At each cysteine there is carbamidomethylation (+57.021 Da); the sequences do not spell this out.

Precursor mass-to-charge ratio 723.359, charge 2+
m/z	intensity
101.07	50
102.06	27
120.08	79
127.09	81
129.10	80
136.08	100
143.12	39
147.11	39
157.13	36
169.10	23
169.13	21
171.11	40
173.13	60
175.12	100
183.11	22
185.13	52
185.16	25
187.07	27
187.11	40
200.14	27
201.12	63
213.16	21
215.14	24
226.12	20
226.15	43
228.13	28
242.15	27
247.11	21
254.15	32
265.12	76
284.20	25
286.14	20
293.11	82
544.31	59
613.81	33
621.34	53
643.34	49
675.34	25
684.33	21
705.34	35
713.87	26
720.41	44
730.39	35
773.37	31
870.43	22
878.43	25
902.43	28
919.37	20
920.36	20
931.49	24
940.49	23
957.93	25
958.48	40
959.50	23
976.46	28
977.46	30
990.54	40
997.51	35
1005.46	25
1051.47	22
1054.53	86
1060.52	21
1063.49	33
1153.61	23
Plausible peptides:
* EYVGGGYVTVM[+15.9949]VR (confidence 0.99)
Modified residues: oxidation on M11 | Calculated monoisotopic mass: 1444.7021 Da | Explained intensity: 28% | Bonds covered: 7 of 12 | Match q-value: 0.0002 | Observed mass: 1444.703 Da
Peak annotations:
- 175.12: y1
- 136.08: immonium Y
- 1054.53: y10
- 293.11: b2
- 265.12: a2
- 621.34: y5
- 720.41: y6
- 990.54: y10-CH4SO
- 997.51: y9
- 102.06: a1
- 1153.61: y11
- 940.49: y8

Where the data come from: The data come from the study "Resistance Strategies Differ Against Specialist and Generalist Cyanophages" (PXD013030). Experimental condition: organism: Synechococcus; treatment: cyanophage infection. The protein sample was treated with trypsin for digestion. MS2 spectra: HCD, acquired on Q Exactive.